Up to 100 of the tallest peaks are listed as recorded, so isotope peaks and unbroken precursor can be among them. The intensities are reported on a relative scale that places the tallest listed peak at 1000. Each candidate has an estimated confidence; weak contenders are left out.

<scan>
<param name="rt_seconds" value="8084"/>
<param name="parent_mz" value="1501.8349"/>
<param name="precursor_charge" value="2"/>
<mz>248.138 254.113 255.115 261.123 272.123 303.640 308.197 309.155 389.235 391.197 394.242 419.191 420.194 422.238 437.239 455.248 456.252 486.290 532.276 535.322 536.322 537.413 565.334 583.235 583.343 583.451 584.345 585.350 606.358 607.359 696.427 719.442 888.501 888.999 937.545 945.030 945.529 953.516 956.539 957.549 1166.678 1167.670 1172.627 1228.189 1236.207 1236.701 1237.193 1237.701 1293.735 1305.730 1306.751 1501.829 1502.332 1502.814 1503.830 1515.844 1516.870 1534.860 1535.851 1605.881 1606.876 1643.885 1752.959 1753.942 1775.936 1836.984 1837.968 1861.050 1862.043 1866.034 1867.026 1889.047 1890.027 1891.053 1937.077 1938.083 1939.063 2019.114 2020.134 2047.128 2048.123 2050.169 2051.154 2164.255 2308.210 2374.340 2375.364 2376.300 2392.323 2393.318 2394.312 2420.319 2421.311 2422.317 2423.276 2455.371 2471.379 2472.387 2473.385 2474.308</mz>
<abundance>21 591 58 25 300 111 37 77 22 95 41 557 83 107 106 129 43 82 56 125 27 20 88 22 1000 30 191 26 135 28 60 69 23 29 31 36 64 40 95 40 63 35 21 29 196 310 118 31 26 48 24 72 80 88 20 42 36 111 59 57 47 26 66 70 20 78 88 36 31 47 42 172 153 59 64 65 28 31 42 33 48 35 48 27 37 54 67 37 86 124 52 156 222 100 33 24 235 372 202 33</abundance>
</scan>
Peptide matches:
#1 [Acetyl]-TQFLPPNLLALFAPRDPIPYLPPLEK [high, 99%]
Modified residues: acetylation on the N-terminus; Calculated monoisotopic mass: 3001.6681 Da; Share of listed intensity explained: 78%; Cleavages seen: 16 of 25; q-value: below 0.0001; Organism: Homo sapiens; Neutral mass: 3001.655 Da; Residues whose order the peaks leave open: T1-Q2, P6-L8, P14-D16, P17-I18, P19-Y20, L24-K26
Fragment ions: 389.235 = y3+, 486.290 = y4+, 583.343 = y5+, 696.427 = y6+, 956.539 = y8+, 1166.678 = y10+, 1534.860 = y13+, 1605.881 = y14+, 1752.959 = y15+, 1866.034 = y16+, 1937.077 = y17+, 2050.169 = y18+, 2374.340 = y21+, 2471.379 = y22+, 1236.207 = y22++, 272.123 = b2+, 419.191 = b3+, 532.276 = b4+, 953.516 = b8+, 1836.984 = b16+, 2047.128 = b18+, 2420.319 = b21+, 565.334 = y5-H2O+, 254.113 = b2-H2O+, 391.197 = a3+, 2392.323 = a21+, 1501.829 = precursor++, 261.123 = PY internal, 308.197 = LPP internal, 309.155 = PPN internal, 422.238 = LPPN internal, 437.239 = PPLE internal, 535.322 = PPNLL internal, 584.345 = PIPYL internal, 606.358 = PPNLLA internal, 255.115 = b2-H2O+ isotope, 420.194 = b3+ isotope, 536.322 = PPNLL internal isotope, 585.350 = PIPYL internal isotope, 607.359 = PPNLLA internal isotope, 957.549 = y8+ isotope, 1236.701 = y22++ isotope, 1237.193 = y22++ 2nd isotope, 1237.701 = y22++ 3rd isotope, 1502.332 = precursor++ isotope, 1535.851 = y13+ isotope, 1606.876 = y14+ isotope, 1867.026 = y16+ isotope, 1938.083 = y17+ isotope, 2048.123 = b18+ isotope, 2393.318 = a21+ isotope, 2394.312 = a21+ 2nd isotope, 2421.311 = b21+ isotope, 2422.317 = b21+ 2nd isotope, 2472.387 = y22+ isotope, 2473.385 = y22+ 2nd isotope

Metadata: The study covers Caenorhabditis elegans and Homo sapiens. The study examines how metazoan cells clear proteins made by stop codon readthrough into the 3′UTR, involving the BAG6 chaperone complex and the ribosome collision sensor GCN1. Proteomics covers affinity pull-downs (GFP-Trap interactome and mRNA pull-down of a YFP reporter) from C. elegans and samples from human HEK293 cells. Cleaved with trypsin. Acquisition: HCD on Q Exactive HF.